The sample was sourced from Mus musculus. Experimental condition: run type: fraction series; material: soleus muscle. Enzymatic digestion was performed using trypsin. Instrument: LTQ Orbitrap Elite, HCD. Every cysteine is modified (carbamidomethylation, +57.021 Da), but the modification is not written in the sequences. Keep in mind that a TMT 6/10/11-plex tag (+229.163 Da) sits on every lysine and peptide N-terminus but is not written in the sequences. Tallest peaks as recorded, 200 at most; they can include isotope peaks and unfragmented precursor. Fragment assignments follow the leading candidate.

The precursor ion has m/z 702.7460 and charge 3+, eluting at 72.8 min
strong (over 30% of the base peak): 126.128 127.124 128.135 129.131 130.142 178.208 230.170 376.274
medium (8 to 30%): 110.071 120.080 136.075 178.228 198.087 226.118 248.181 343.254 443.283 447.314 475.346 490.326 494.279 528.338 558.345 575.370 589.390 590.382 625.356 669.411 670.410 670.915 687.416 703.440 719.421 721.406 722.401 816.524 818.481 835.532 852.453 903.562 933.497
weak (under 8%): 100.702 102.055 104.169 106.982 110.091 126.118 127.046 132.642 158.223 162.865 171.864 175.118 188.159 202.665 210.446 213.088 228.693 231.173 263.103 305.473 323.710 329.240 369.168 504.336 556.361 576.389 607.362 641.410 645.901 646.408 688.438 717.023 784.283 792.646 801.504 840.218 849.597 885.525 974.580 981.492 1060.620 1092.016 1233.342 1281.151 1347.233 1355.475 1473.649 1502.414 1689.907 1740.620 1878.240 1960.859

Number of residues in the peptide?
16 residues long.

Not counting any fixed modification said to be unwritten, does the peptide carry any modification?
The answer is no.

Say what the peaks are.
{"376.274": "y1+", "475.346": "y2+", "590.382": "y3+", "719.421": "y4+", "818.481": "y5+", "343.254": "b1+", "490.326": "b2+", "589.390": "b3+", "646.408": "b4+", "816.524": "b6+", "903.562": "b7+", "974.580": "b8+", "722.401": "y12-NH3++", "885.525": "b7-H2O+", "102.055": "immonium E", "120.080": "immonium F", "230.170": "tag ion", "126.118": "reporter", "126.128": "reporter", "127.124": "reporter", "128.135": "reporter", "129.131": "reporter", "130.142": "reporter", "231.173": "tag ion M+1"}

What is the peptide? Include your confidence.
IFVGGLSANTVVEDVK
Confidence in the match: 99%
Runners-up: none

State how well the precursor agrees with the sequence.
Theoretical m/z 702.7452; mass error +1.1 ppm.

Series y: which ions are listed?
y1, y2, y3, y4 and y5.

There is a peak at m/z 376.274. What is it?
m/z 376.274 represents y1+, namely the last residue (K), charge 1+.